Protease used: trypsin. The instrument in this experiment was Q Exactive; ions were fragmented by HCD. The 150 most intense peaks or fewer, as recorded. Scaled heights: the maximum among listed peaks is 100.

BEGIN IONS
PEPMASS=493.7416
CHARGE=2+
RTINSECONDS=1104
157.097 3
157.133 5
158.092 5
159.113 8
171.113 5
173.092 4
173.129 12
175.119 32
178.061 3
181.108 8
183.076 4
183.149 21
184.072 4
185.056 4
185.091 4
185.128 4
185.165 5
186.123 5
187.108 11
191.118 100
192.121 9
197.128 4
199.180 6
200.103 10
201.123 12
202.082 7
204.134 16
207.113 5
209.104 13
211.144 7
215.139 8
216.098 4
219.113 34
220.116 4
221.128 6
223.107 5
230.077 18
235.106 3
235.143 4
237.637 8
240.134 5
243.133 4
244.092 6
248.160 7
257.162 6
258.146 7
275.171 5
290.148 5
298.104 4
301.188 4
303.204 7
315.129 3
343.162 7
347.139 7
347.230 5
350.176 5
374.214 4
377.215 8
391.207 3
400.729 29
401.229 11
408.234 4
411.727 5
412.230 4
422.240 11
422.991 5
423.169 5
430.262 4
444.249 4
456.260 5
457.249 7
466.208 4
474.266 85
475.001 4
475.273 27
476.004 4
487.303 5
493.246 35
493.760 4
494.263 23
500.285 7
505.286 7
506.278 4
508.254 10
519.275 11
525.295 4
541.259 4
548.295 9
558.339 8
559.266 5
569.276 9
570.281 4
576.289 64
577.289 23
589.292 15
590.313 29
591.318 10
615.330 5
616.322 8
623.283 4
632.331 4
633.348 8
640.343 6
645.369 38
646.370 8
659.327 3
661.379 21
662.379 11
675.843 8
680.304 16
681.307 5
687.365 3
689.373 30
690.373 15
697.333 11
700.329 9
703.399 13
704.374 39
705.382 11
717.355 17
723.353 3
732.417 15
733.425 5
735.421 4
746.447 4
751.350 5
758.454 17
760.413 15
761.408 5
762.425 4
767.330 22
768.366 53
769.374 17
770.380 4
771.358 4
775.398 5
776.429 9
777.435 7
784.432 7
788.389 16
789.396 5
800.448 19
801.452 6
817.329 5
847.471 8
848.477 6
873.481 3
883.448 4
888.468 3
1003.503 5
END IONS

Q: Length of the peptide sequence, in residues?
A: The peptide has 8 residues.

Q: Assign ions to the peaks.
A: 275.17 is y_2 +QK; 422.24 is y_3 +F; 569.28 is y_4 +M[+15.9949]; 697.33 is y_5 +Q; 768.37 is y_6 +A; 219.11 is b_2 +AF; 290.15 is b_3 +A; 257.16 is y_2-H2O; 258.15 is y_2-NH3; 680.30 is y_5-NH3; 704.37 is y_6-CH4SO; 751.35 is y_6-NH3; 191.12 is a_2; 347.14 is internal AQM[+15.9949]; 423.17 is internal QM[+15.9949]F; 192.12 is a_2 13C; 220.12 is b_2 13C; 570.28 is y_4 13C; 681.31 is y_5-NH3 13C; 705.38 is y_6-CH4SO 13C; 769.37 is y_6 13C; 770.38 is y_6 13C2

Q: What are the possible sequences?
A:
1) AFAQM[+15.9949]FQK - 0.99

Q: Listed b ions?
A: b2 and b3.

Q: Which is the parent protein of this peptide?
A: Probable importin-7 homolog (LOC104242680, A0A1U7Y280, Nicotiana sylvestris), residues 284 to 291; the same sequence is also encoded elsewhere (other genes: 2).

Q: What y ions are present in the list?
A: y2, y3, y4, y5 and y6.

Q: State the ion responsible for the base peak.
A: Ion: a_2. m/z: 191.118. Corresponds to the first 2 residues (AF), charge 1+, minus CO.